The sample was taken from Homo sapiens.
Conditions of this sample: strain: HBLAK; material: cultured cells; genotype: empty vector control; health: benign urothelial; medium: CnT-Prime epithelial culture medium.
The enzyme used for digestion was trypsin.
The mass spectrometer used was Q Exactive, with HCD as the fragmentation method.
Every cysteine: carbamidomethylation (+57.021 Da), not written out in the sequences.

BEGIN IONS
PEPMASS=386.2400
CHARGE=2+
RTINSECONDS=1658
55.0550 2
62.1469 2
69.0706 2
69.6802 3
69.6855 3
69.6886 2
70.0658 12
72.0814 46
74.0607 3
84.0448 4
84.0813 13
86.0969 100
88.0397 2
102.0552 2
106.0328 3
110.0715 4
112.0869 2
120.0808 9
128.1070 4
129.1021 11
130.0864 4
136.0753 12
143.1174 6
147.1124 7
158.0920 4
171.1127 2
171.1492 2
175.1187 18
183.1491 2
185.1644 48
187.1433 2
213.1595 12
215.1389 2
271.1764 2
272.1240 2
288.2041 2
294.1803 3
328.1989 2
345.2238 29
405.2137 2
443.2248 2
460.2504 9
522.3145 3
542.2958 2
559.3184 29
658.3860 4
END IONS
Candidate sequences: {"LVVDGLR": "high"}
Mods: none
Chemical formula: C34H62N10O10
Calculated mass: 770.4650 Da
Backbone bonds with an ion: 6 of 6
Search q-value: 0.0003
Ion assignments:
imm(L/I): 86.0969
a2: 185.1644
imm(V): 72.0814
y5: 559.3184
y3: 345.2238
y1: 175.1187
b2: 213.1595
y4: 460.2504
internal GL-CO: 143.1174
y6: 658.3860
y1-NH3: 158.0920
y2-NH3: 271.1764
internal VDG: 272.1240
y5-NH3: 542.2958
internal GL: 171.1127
y3-NH3: 328.1989
imm(D): 88.0397
y4-NH3: 443.2248
imm(R-NH3): 112.0869
y2: 288.2041